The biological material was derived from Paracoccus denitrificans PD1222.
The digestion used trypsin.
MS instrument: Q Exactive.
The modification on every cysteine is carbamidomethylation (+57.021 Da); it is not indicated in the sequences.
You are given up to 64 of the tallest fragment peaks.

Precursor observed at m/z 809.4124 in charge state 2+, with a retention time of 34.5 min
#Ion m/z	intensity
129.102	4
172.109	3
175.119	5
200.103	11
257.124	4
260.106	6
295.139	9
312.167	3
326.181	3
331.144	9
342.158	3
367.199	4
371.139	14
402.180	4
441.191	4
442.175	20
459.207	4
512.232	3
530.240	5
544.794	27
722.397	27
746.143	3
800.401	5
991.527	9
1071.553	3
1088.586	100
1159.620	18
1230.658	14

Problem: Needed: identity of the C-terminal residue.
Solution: The residue is arginine (R).

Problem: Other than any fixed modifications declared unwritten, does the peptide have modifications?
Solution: No, none.

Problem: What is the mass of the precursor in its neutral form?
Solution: Result 1616.810 Da; calc: (m/z − 1.00728) × 2.

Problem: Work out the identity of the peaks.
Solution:
175.12  y1 +R
722.40  y7
991.53  y10 +PAT
1088.59  y11 +P
544.79  y11++
1159.62  y12 +A
1230.66  y13 +A
200.10  b2 +QA
257.12  b3 +G
459.21  b5 +MA
530.24  b6 +A
326.18  y3-NH3
1071.55  y11-NH3
371.14  b4-NH3
441.19  b5-H2O
442.18  b5-NH3
512.23  b6-H2O
172.11  a2
800.40  precursor-H2O++
260.11  int(AGM)
331.14  int(AGMA)
367.20  int(PPAT)

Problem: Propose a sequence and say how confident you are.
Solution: QAGMAAPPATPPANPAR - confident, 99%

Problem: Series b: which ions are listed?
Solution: b2, b3, b5 and b6.